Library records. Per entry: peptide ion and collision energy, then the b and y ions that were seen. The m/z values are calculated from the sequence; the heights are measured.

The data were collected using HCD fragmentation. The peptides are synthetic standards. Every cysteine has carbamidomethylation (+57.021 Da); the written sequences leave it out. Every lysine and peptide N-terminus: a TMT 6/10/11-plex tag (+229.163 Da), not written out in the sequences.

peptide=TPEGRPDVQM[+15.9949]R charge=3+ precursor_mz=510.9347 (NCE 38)
```
mass=175.119; int=20.0; assignment=y1
mass=331.218; int=37.8; assignment=b1
mass=381.184; int=11.1; assignment=y6^2
mass=385.722; int=62.2; assignment=b5^2
mass=450.213; int=2.2; assignment=y3
mass=487.745; int=37.8; assignment=y8^2
mass=491.761; int=100.0; assignment=b7^2
mass=541.296; int=20.0; assignment=b8^2
mass=549.281; int=13.3; assignment=y4
mass=557.313; int=66.7; assignment=b3
mass=600.793; int=6.7; assignment=y10^2
mass=605.325; int=33.3; assignment=b9^2
mass=614.335; int=8.9; assignment=b4
mass=664.308; int=2.2; assignment=y5
mass=678.843; int=2.2; assignment=b10^2
mass=761.361; int=8.9; assignment=y6
```

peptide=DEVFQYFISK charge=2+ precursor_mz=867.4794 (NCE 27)
```
mass=345.197; int=50.0; assignment=b1
mass=376.276; int=50.0; assignment=y1
mass=463.308; int=100.0; assignment=y2
mass=474.240; int=68.0; assignment=b2
mass=573.308; int=77.0; assignment=b3
mass=576.392; int=42.0; assignment=y3
mass=720.377; int=41.0; assignment=b4
mass=723.460; int=52.0; assignment=y4
mass=848.435; int=52.0; assignment=b5
mass=886.524; int=42.0; assignment=y5
mass=1011.498; int=29.0; assignment=b6
mass=1014.582; int=21.0; assignment=y6
mass=1158.567; int=18.0; assignment=b7
mass=1161.651; int=28.0; assignment=y7
mass=1260.719; int=11.0; assignment=y8
mass=1271.651; int=17.0; assignment=b8
mass=1358.683; int=6.0; assignment=b9
mass=1389.762; int=6.0; assignment=y9
```

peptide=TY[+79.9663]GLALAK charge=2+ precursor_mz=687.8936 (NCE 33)
```
mass=331.218; int=39.0; assignment=b1
mass=376.276; int=100.0; assignment=y1
mass=447.313; int=93.0; assignment=y2
mass=560.397; int=70.0; assignment=y3
mass=574.248; int=17.0; assignment=b2
mass=631.269; int=12.0; assignment=b3
mass=631.434; int=60.0; assignment=y4
mass=744.353; int=48.0; assignment=b4
mass=744.518; int=11.0; assignment=y5
mass=801.540; int=33.0; assignment=y6
mass=815.390; int=53.0; assignment=b5
mass=928.474; int=58.0; assignment=b6
mass=999.511; int=44.0; assignment=b7
mass=1044.569; int=27.0; assignment=y7
```

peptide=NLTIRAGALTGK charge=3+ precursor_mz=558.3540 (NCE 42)
```
mass=344.213; int=13.4; assignment=b1
mass=376.276; int=9.7; assignment=y1
mass=414.269; int=5.8; assignment=b5^2
mass=433.297; int=36.1; assignment=y2
mass=457.297; int=11.6; assignment=b2
mass=478.298; int=1.8; assignment=b7^2
mass=501.816; int=1.4; assignment=y8^2
mass=513.817; int=2.9; assignment=b8^2
mass=534.345; int=31.4; assignment=y3
mass=558.345; int=100.0; assignment=b3
mass=608.882; int=3.6; assignment=y10^2
mass=620.882; int=2.5; assignment=b10^2
mass=647.429; int=9.4; assignment=y4
mass=649.393; int=2.2; assignment=b11^2
mass=665.424; int=7.2; assignment=y11^2
mass=671.429; int=8.3; assignment=b4
mass=718.466; int=2.5; assignment=y5
mass=775.488; int=6.9; assignment=y6
mass=846.525; int=6.1; assignment=y7
```

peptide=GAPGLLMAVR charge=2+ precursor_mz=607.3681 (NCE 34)
```
mass=175.119; int=100.0; assignment=y1
mass=274.187; int=5.0; assignment=y2
mass=287.192; int=27.0; assignment=b1
mass=345.224; int=7.0; assignment=y3
mass=358.229; int=98.0; assignment=b2
mass=428.757; int=3.0; assignment=y8^2
mass=455.282; int=3.0; assignment=b3
mass=476.265; int=7.0; assignment=y4
mass=512.303; int=14.0; assignment=b4
mass=589.349; int=7.0; assignment=y5
mass=625.387; int=65.0; assignment=b5
mass=738.471; int=76.0; assignment=b6
mass=759.455; int=6.0; assignment=y7
mass=856.507; int=81.0; assignment=y8
mass=869.512; int=29.0; assignment=b7
mass=927.544; int=11.0; assignment=y9
mass=940.549; int=42.0; assignment=b8
mass=1039.617; int=24.0; assignment=b9
```

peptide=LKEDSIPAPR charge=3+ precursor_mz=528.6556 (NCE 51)
```
mass=175.119; int=35.0; assignment=y1
mass=272.172; int=26.0; assignment=y2
mass=343.209; int=5.0; assignment=y3
mass=343.254; int=15.0; assignment=b1
mass=350.760; int=6.0; assignment=b2^2
mass=415.281; int=7.0; assignment=b3^2
mass=440.262; int=39.0; assignment=y4
mass=472.794; int=100.0; assignment=b4^2
mass=516.310; int=25.0; assignment=b5^2
mass=553.346; int=5.0; assignment=y5
mass=572.853; int=1.0; assignment=b6^2
mass=640.378; int=32.0; assignment=y6
mass=700.512; int=1.0; assignment=b2
mass=755.405; int=5.0; assignment=y7
mass=884.447; int=2.0; assignment=y8
mass=944.582; int=7.0; assignment=b4
mass=1031.614; int=2.0; assignment=b5
```

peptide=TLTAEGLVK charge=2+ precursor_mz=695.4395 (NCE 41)
```
mass=331.218; int=100.0; assignment=b1
mass=376.276; int=99.0; assignment=y1
mass=444.302; int=56.0; assignment=b2
mass=475.344; int=44.0; assignment=y2
mass=545.350; int=64.0; assignment=b3
mass=588.428; int=15.0; assignment=y3
mass=616.387; int=36.0; assignment=b4
mass=645.450; int=44.0; assignment=y4
mass=745.429; int=43.0; assignment=b5
mass=774.492; int=21.0; assignment=y5
mass=802.451; int=71.0; assignment=b6
mass=845.529; int=20.0; assignment=y6
mass=915.535; int=31.0; assignment=b7
mass=946.577; int=16.0; assignment=y7
mass=1014.603; int=12.0; assignment=b8
mass=1059.661; int=8.0; assignment=y8
```

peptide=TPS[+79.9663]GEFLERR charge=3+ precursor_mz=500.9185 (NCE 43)
```
mass=175.119; int=100.0; assignment=y1
mass=230.635; int=3.0; assignment=y3^2
mass=331.218; int=88.0; assignment=b1
mass=360.711; int=48.0; assignment=y5^2
mass=425.233; int=7.0; assignment=y6^2
mass=453.743; int=7.0; assignment=y7^2
mass=460.263; int=8.0; assignment=y3
mass=573.347; int=7.0; assignment=y4
mass=720.415; int=4.0; assignment=y5
```

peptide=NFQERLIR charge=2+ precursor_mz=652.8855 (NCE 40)
```
mass=175.119; int=100.0; assignment=y1
mass=288.203; int=11.0; assignment=y2
mass=344.213; int=39.0; assignment=b1
mass=401.287; int=23.0; assignment=y3
mass=452.746; int=34.0; assignment=b5^2
mass=481.283; int=2.0; assignment=y7^2
mass=491.282; int=30.0; assignment=b2
mass=509.288; int=12.0; assignment=b6^2
mass=557.388; int=11.0; assignment=y4
mass=565.830; int=12.0; assignment=b7^2
mass=619.340; int=40.0; assignment=b3
mass=686.431; int=3.0; assignment=y5
mass=748.383; int=33.0; assignment=b4
mass=814.489; int=4.0; assignment=y6
mass=904.484; int=15.0; assignment=b5
mass=961.558; int=4.0; assignment=y7
mass=1017.568; int=8.0; assignment=b6
```

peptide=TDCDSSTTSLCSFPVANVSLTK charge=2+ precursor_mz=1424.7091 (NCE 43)
```
mass=331.218; int=22.0; assignment=b1
mass=376.276; int=58.0; assignment=y1
mass=446.245; int=73.0; assignment=b2
mass=477.323; int=52.0; assignment=y2
mass=590.407; int=24.0; assignment=y3
mass=606.275; int=11.0; assignment=b3
mass=677.440; int=47.0; assignment=y4
mass=721.302; int=100.0; assignment=b4
mass=776.508; int=14.0; assignment=y5
mass=808.334; int=28.0; assignment=b5
mass=890.551; int=14.0; assignment=y6
mass=895.366; int=23.0; assignment=b6
mass=961.588; int=16.0; assignment=y7
mass=996.414; int=17.0; assignment=b7
mass=1097.462; int=11.0; assignment=b8
mass=1157.709; int=16.0; assignment=y9
mass=1184.494; int=17.0; assignment=b9
mass=1297.578; int=11.0; assignment=b10
mass=1457.609; int=8.0; assignment=b11
mass=1544.641; int=4.0; assignment=b12
```

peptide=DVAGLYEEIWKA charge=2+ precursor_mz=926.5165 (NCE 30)
```
mass=345.197; int=67.0; assignment=b1
mass=444.266; int=60.0; assignment=b2
mass=447.313; int=48.0; assignment=y2
mass=515.303; int=57.0; assignment=b3
mass=572.324; int=32.0; assignment=b4
mass=633.392; int=59.0; assignment=y3
mass=685.408; int=49.0; assignment=b5
mass=746.476; int=24.0; assignment=y4
mass=848.472; int=31.0; assignment=b6
mass=875.519; int=24.0; assignment=y5
mass=881.993; int=100.0; assignment=b11^2
mass=977.514; int=24.0; assignment=b7
mass=1004.561; int=18.0; assignment=y6
mass=1106.557; int=30.0; assignment=b8
mass=1167.625; int=28.0; assignment=y7
mass=1219.641; int=26.0; assignment=b9
mass=1280.709; int=4.0; assignment=y8
mass=1337.730; int=21.0; assignment=y9
mass=1405.720; int=6.0; assignment=b10
mass=1408.767; int=17.0; assignment=y10
mass=1507.836; int=6.0; assignment=y11
```

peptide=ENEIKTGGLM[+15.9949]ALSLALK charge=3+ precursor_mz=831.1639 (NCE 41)
```
mass=359.213; int=36.0; assignment=b1
mass=376.276; int=100.0; assignment=y1
mass=473.256; int=26.0; assignment=b2
mass=489.360; int=51.0; assignment=y2
mass=536.824; int=17.0; assignment=b5^2
mass=560.397; int=48.0; assignment=y3
mass=587.348; int=13.0; assignment=b6^2
mass=602.298; int=80.0; assignment=b3
mass=615.858; int=19.0; assignment=b7^2
mass=644.369; int=62.0; assignment=b8^2
mass=673.481; int=23.0; assignment=y4
mass=700.911; int=45.0; assignment=b9^2
mass=715.382; int=43.0; assignment=b4
mass=760.513; int=29.0; assignment=y5
mass=774.429; int=8.0; assignment=b10^2
mass=873.597; int=10.0; assignment=y6
mass=944.634; int=8.0; assignment=y7
mass=1072.640; int=8.0; assignment=b5
mass=1173.688; int=7.0; assignment=b6
mass=1230.709; int=4.0; assignment=b7
mass=1287.731; int=8.0; assignment=b8
mass=1400.815; int=6.0; assignment=b9
```

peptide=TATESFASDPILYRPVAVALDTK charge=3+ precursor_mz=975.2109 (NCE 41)
```
mass=331.218; int=46.0; assignment=b1
mass=376.276; int=48.0; assignment=y1
mass=402.255; int=35.0; assignment=b2
mass=438.274; int=5.0; assignment=y6^2
mass=477.323; int=100.0; assignment=y2
mass=503.303; int=24.0; assignment=b3
mass=592.350; int=16.0; assignment=y3
mass=632.345; int=35.0; assignment=b4
mass=649.903; int=3.0; assignment=y10^2
mass=705.434; int=9.0; assignment=y4
mass=719.377; int=30.0; assignment=b5
mass=731.435; int=5.0; assignment=y11^2
mass=776.472; int=14.0; assignment=y5
mass=787.977; int=2.0; assignment=y12^2
mass=866.446; int=16.0; assignment=b6
mass=875.540; int=7.0; assignment=y6
mass=891.467; int=2.0; assignment=b14^2
mass=893.045; int=65.0; assignment=y14^2
mass=937.483; int=12.0; assignment=b7
mass=946.577; int=9.0; assignment=y7
mass=1024.515; int=6.0; assignment=b8
mass=1139.542; int=46.0; assignment=b9
mass=1142.698; int=17.0; assignment=y9
mass=1146.644; int=2.0; assignment=y19^2
mass=1224.155; int=2.0; assignment=b21^2
```